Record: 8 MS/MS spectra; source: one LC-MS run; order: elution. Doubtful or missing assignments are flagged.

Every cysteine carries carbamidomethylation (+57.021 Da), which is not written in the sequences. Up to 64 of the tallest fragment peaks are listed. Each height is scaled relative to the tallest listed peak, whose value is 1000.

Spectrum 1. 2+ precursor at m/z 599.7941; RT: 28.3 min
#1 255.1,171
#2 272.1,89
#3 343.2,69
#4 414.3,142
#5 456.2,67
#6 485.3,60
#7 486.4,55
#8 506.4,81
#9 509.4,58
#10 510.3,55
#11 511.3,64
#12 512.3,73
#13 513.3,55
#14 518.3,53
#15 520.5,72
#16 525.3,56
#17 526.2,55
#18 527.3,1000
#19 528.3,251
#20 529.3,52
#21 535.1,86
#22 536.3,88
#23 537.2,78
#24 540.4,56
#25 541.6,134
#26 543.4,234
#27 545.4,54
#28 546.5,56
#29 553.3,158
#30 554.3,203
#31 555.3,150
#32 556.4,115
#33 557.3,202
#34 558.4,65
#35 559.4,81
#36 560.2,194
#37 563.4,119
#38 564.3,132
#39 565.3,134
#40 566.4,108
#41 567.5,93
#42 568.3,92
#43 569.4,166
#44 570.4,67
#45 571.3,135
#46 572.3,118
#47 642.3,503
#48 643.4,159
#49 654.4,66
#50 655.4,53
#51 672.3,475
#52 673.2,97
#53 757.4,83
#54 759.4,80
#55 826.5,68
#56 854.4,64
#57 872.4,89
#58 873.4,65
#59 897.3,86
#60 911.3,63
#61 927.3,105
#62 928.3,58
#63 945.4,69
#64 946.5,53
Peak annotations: 272.1 [y2+] | 343.2 [y3+] | 414.3 [y4+] | 527.3 [y5+] | 642.3 [y6+] | 757.4 [y7+] | 872.4 [y8+] | 543.4 [y10++] | 557.3 [b5+] | 672.3 [b6+] | 927.3 [b9+] | 255.1 [y2-NH3+] | 854.4 [y8-H2O+] | 654.4 [b6-H2O+] | 528.3 [y5+ isotope] | 558.4 [b5+ isotope] | 643.4 [y6+ isotope] | 673.2 [b6+ isotope] | 928.3 [b9+ isotope]
Candidate: (+26)-SGRDDDIAAPR, 0.85
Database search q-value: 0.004

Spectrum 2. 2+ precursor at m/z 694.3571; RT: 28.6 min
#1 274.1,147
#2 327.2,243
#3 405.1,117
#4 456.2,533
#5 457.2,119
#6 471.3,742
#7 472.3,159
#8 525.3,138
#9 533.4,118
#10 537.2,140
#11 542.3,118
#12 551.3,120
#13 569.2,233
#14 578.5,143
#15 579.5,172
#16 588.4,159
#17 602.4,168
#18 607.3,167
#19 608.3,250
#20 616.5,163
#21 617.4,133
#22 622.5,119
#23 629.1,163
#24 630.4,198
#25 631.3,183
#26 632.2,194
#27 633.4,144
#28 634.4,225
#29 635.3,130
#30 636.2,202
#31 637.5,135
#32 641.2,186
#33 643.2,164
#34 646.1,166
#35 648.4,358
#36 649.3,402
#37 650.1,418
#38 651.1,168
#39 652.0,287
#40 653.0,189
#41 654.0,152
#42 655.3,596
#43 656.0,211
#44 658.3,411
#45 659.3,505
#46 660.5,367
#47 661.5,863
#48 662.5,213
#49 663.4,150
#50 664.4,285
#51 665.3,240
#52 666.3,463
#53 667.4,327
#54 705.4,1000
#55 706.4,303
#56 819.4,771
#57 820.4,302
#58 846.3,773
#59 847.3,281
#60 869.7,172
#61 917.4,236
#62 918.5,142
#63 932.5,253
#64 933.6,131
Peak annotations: 471.3 [y4+] | 608.3 [y5+] | 705.4 [y6+] | 819.4 [y7+] | 932.5 [y8+] | 602.4 [y11++] | 327.2 [b4+] | 456.2 [b5+] | 569.2 [b6+] | 917.4 [b9+] | 551.3 [b6-H2O+] | 666.3 [b7-NH3+] | 457.2 [b5+ isotope] | 472.3 [y4+ isotope] | 706.4 [y6+ isotope] | 820.4 [y7+ isotope] | 918.5 [b9+ isotope] | 933.6 [y8+ isotope]
Candidate: (+26)-ASAAEINPHPAQR, 0.60

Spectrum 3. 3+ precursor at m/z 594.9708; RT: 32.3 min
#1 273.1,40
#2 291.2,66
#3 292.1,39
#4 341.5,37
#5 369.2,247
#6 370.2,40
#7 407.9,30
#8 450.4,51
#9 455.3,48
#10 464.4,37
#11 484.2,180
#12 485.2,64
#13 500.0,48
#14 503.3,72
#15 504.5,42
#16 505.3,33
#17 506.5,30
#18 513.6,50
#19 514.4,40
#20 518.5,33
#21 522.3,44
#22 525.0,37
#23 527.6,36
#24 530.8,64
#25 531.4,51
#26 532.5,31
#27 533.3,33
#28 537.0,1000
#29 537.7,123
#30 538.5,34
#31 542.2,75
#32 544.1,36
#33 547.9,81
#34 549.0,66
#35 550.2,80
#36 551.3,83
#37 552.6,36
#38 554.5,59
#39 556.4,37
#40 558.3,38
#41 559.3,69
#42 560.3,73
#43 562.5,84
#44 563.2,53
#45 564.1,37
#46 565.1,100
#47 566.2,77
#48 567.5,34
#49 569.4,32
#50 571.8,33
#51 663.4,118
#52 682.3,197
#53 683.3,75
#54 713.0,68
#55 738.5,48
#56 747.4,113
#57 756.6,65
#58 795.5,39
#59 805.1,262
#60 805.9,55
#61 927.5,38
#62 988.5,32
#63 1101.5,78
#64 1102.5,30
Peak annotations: 369.2 [y3+] | 484.2 [y4+] | 682.3 [y6+] | 795.5 [y7+] | 663.4 [y12++] | 713.0 [y13++] | 756.6 [y14++] | 988.5 [b10+] | 1101.5 [b11+] | 551.3 [b11++] | 565.1 [y5-H2O+] | 747.4 [y14-H2O++] | 537.0 [y15+++ or b16+++] | 805.1 [y15++ or b16++] | 370.2 [y3+ isotope] | 485.2 [y4+ isotope] | 683.3 [y6+ isotope] | 1102.5 [b11+ isotope]
Candidate: SSPSVAKDDTLVVN(deam)GHR, 0.95
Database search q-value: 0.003

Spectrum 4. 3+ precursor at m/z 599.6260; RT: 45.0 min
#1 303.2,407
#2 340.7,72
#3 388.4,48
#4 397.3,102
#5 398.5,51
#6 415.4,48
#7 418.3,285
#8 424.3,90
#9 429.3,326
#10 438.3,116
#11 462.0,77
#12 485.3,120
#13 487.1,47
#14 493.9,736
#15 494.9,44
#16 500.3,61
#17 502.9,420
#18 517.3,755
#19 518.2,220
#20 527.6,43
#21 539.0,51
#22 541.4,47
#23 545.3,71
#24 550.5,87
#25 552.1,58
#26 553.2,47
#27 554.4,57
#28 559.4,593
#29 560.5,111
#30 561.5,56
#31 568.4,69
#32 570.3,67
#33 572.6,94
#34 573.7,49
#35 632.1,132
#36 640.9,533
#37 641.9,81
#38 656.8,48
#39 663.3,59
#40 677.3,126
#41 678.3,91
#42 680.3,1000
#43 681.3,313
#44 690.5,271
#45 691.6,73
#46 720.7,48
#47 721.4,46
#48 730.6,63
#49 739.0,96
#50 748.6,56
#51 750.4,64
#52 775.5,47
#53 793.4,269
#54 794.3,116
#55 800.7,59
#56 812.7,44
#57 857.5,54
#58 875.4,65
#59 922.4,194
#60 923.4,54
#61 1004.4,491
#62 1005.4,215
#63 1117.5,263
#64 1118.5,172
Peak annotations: 303.2 [y2+] | 418.3 [y3+] | 517.3 [y4+] | 680.3 [y5+] | 340.7 [y5++] | 793.4 [y6+] | 397.3 [y6++] | 922.4 [y7+] | 677.3 [b5+] | 875.4 [b7+] | 438.3 [b7++] | 1004.4 [b8+] | 502.9 [b8++] | 1117.5 [b9+] | 559.4 [b9++] | 640.9 [b10++] | 690.5 [b11++] | 500.3 [y4-NH3+] | 663.3 [y5-NH3+] | 545.3 [b4-H2O+] | 429.3 [b7-H2O++] | 493.9 [b8-H2O++] | 739.0 [b12-H2O++] | 518.2 [y4+ isotope] | 681.3 [y5+ isotope] | 794.3 [y6+ isotope] | 923.4 [y7+ isotope] | 1005.4 [b8+ isotope] | 1118.5 [b9+ isotope]
Candidate: (+26)-KFM(ox)NNPTEIYVDQR, 0.60

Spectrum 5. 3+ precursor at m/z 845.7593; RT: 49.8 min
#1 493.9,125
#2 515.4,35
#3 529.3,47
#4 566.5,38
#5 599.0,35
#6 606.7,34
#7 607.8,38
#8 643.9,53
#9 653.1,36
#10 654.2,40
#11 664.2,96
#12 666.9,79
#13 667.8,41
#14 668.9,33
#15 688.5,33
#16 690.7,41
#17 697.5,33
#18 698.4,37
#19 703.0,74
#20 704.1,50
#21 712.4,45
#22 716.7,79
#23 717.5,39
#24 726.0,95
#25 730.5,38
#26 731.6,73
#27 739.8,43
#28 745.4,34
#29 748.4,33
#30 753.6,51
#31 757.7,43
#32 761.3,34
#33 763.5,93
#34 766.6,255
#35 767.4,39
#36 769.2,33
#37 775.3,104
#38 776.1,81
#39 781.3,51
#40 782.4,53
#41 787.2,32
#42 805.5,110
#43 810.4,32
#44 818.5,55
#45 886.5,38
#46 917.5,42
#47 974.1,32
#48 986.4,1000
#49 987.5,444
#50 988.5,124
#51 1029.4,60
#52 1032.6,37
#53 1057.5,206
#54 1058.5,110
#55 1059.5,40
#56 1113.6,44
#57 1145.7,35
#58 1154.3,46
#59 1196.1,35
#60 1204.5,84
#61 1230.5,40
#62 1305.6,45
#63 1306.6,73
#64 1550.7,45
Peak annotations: 818.5 [y7+] | 986.4 [y9+] | 493.9 [y9++] | 1057.5 [y10+] | 1204.5 [y11+] | 1305.6 [y12+] | 703.0 [y13++] | 1154.3 [y22++] | 763.5 [b7+] | 917.5 [b9+] | 1230.5 [b12+] | 739.8 [b14++] | 775.3 [b15++] | 745.4 [b7-H2O+] | 766.6 [b15-H2O++] | 987.5 [y9+ isotope] | 1058.5 [y10+ isotope]
Candidate: VETGTM(ox)KPGDVVTFAPANVT(fo)TEVK, 0.45; alternatively VETGTM(ox)KPGDVVTFAPANVTT(fo)EVK, 0.45
Positional isomers that this scan does not fully resolve.

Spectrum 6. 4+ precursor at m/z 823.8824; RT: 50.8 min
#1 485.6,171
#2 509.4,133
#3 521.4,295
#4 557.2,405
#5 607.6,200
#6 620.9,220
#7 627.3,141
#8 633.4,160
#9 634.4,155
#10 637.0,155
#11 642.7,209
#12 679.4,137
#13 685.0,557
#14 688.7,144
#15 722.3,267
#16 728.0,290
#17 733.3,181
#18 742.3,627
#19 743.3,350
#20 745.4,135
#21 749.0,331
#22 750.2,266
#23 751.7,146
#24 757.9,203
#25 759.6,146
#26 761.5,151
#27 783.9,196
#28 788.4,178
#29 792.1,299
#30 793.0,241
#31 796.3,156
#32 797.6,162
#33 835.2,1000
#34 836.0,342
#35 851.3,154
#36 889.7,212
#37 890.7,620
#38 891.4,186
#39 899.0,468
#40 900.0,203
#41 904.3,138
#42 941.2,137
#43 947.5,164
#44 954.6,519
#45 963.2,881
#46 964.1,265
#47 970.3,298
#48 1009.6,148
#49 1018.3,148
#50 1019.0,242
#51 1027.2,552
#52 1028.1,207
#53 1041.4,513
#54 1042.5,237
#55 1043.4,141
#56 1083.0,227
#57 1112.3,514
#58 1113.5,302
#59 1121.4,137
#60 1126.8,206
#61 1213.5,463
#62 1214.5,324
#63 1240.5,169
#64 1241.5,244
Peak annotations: 743.3 [y6+] | 1213.5 [y11+] | 757.9 [y14++] | 835.2 [y16++] | 899.0 [y17++] | 963.2 [y18++] | 1027.2 [y19++] | 627.3 [b6+] | 742.3 [b7+] | 970.3 [b9+] | 485.6 [b9++] | 1041.4 [b10+] | 521.4 [b10++] | 1112.3 [b11+] | 1240.5 [b12+] | 620.9 [b12++] | 749.0 [b14++] | 685.0 [b13++ or y19+++] | 1042.5 [b10+ isotope] | 1113.5 [b11+ isotope] | 1214.5 [y11+ isotope]
Candidate: (+26)-MFAHGGDPMAAQQQQPGVMAPTSGQPHQFSK, 0.30

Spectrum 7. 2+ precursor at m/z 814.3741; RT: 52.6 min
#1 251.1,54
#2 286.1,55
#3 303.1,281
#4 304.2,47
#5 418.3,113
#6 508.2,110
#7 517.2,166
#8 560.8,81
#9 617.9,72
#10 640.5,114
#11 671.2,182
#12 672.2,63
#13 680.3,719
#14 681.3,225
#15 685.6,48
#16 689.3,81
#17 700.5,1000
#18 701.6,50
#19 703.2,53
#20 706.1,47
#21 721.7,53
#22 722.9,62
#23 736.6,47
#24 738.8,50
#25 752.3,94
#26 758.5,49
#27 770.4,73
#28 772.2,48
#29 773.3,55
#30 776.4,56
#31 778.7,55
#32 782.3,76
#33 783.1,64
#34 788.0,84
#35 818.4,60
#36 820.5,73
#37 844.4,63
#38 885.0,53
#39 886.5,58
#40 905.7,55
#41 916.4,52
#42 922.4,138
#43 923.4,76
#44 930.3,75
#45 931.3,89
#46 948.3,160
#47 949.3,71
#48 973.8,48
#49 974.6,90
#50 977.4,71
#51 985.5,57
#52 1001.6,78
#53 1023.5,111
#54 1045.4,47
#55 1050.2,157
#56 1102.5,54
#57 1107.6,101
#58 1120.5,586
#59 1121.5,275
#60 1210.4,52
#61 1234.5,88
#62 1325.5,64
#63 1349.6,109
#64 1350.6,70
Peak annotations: 303.1 [y2+] | 418.3 [y3+] | 517.2 [y4+] | 680.3 [y5+] | 922.4 [y7+] | 1023.5 [y8+] | 1120.5 [y9+] | 560.8 [y9++] | 1234.5 [y10+] | 617.9 [y10++] | 1349.6 [y11+] | 508.2 [b4+] | 706.1 [b6+] | 948.3 [b8+] | 1210.4 [b10+] | 1325.5 [b11+] | 286.1 [y2-NH3+] | 776.4 [y6-NH3+] | 1102.5 [y9-H2O+] | 689.3 [b6-NH3+] | 818.4 [b7-NH3+] | 930.3 [b8-H2O+] | 931.3 [b8-NH3+] | 251.1 [a2+] | 681.3 [y5+ isotope] | 923.4 [y7+ isotope] | 949.3 [b8+ isotope] | 1121.5 [y9+ isotope] | 1350.6 [y11+ isotope]
Candidate: FMN(deam)NPTEIYVDQR, 0.85; alternatively FMNN(deam)PTEIYVDQR, 0.10
Positional isomers that this scan does not fully resolve.
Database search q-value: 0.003

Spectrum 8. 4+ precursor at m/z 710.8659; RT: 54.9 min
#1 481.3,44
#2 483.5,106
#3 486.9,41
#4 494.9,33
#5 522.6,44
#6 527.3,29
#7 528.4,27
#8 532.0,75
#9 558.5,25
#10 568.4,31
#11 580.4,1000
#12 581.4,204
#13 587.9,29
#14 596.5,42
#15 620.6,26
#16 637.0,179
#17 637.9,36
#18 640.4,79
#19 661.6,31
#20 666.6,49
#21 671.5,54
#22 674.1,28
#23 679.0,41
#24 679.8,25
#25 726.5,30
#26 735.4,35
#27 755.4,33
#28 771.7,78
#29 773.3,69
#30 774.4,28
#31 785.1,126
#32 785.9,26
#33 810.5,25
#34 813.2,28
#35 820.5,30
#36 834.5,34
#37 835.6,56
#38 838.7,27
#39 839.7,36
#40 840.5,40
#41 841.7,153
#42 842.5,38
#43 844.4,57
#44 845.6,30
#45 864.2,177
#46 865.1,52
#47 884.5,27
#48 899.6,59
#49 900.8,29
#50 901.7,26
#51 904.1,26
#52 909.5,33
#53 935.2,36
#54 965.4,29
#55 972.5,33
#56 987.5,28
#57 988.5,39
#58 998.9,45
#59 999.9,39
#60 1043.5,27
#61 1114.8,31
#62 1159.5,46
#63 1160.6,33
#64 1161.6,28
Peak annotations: 965.4 [y9+] | 483.5 [y9++] | 1159.5 [y11+] | 580.4 [y11++] | 637.0 [y12++] | 864.2 [y17++] | 998.9 [y21++] | 773.3 [b8+] | 844.4 [b9+] | 972.5 [b11+] | 1043.5 [b12+] | 785.1 [b18++] | 841.7 [b19++] | 774.4 [b8+ isotope] | 845.6 [b9+ isotope] | 1160.6 [y11+ isotope]
Candidate: (fo)-ATETTAGIAGAAAGQLGVLPPPPGTEEHAK, 0.15; alternatively ATETT(fo)AGIAGAAAGQLGVLPPPPGTEEHAK, 0.05; alternatively AT(fo)ETTAGIAGAAAGQLGVLPPPPGTEEHAK, 0.05; alternatively ATET(fo)TAGIAGAAAGQLGVLPPPPGTEEHAK, 0.05
Positional isomers that this scan does not fully resolve.

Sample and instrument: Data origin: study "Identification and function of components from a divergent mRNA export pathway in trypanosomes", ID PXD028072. Source species: Trypanosoma cruzi Dm28c. Affinity-purified proteins were run into 4–12% NuPAGE gel, silver-stained, excised and digested in-gel with trypsin; peptides were analysed by nano LC-MS/MS on C18 with an Orbitrap (data-dependent CID). The peptides come from proteins digested with trypsin. Acquired on LTQ Orbitrap XL ETD. Low-resolution MS/MS; allow 0.5 m/z on fragment masses.